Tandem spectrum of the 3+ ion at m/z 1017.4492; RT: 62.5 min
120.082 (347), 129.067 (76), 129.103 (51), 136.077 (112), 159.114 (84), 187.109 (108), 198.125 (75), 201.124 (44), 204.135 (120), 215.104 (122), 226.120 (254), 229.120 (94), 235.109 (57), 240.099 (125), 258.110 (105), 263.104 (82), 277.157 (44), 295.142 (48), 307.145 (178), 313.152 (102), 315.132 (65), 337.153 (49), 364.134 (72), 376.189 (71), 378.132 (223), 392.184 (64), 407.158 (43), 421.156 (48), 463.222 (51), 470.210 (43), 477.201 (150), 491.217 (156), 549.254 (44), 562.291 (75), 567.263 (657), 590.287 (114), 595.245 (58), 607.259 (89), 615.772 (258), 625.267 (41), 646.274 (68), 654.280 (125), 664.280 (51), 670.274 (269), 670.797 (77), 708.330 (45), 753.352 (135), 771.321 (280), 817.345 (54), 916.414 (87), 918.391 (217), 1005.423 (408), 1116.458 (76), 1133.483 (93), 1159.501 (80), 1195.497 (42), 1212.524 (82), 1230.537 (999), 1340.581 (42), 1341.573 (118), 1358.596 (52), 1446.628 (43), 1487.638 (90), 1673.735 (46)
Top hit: VDFDLYYGGEAFSVEQPQSFTCPYCGK
Certainty: confident
Modified residues: none
Precursor error: +3.5 ppm
Bonds covered: 20 of 26
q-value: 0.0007
Measured neutral mass: 3049.326 Da
Peak identities:
y2: 204.135
y3: 307.145
y4: 470.210
y5: 567.263
y6: 670.274
y7: 771.321
y8: 918.391
y9: 1005.423
y10: 1133.483
y11++: 615.772
y12: 1358.596
y13: 1487.638
y15: 1673.735
b2: 215.104
b4: 477.201
b5: 590.287
b6: 753.352
b7: 916.414
b10: 1159.501
b11: 1230.537
y1-H2O: 129.103
y10-NH3: 1116.458
y11-NH3++: 607.259
y12-H2O: 1340.581
y12-NH3: 1341.573
y12-H2O++: 670.797
b11-H2O: 1212.524
b13-H2O: 1446.628
a2: 187.109
a5: 562.291
int QP-CO: 198.125
int DL-CO: 201.124
int QP: 226.120
int DL: 229.120
int FS: 235.109
int EQ-H2O: 240.099
int EQ: 258.110
int DF: 263.104
int LY: 277.157
int PQS-H2O: 295.142
int PQS: 313.152
int GGEA: 315.132
int CPY: 364.134
int FDL: 376.189
int DFD: 378.132
int DLY: 392.184
int YGGE: 407.158
int PYCG: 421.156
int FSVE: 463.222
int DFDL: 491.217
int PQSFTC: 664.280
imm(F): 120.082
imm(Y): 136.077

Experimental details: Proteins were subjected to digestion with trypsin. Mass spectrometer Orbitrap Exploris 480, fragmentation HCD.